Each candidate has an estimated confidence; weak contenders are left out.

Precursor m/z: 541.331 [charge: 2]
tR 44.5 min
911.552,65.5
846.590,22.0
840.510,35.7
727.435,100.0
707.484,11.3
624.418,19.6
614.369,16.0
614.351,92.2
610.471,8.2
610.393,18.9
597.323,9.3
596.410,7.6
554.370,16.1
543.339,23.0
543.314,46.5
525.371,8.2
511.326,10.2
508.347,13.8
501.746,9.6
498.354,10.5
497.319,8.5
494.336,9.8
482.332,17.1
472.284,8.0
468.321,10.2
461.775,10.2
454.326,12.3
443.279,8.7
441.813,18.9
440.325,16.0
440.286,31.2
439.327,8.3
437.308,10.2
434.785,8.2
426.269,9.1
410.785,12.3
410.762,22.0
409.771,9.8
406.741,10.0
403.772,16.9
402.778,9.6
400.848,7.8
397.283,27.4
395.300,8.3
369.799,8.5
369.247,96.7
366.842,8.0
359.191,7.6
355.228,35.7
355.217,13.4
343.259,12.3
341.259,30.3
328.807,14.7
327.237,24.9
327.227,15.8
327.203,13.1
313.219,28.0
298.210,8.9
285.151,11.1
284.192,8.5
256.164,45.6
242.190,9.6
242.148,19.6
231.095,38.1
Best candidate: VLALAAALATPA [firm]
Calculated mass: 1080.6543 Da | Share of listed intensity explained: 18% | Source protein: Zinc dependent phospholipase C/S1-P1 nuclease-family protein (CCNA_01183, A0A0H3C6P5) | Residues: 9-20 | Protein's organism: Caulobacter vibrioides | Neutral mass: 1080.647 Da | Peptide ends: one end was not made by the enzyme | Residues whose order the peaks leave open: V1-A3, A9-A12
Fragment assignments: 614.351 is y7, 543.314 is y6, 397.283 is b4, 610.393 is b7, 440.325 is a5, 468.321 is b5, 284.192 is b3, 472.284 is y5, 359.191 is y4

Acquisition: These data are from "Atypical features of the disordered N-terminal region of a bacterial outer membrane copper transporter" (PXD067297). organism=Caulobacter vibrioides NA1000. Sample conditions: strain: NA1000; medium: PYE. Cleavage enzyme: trypsin. The peptides were measured on timsTOF Pro.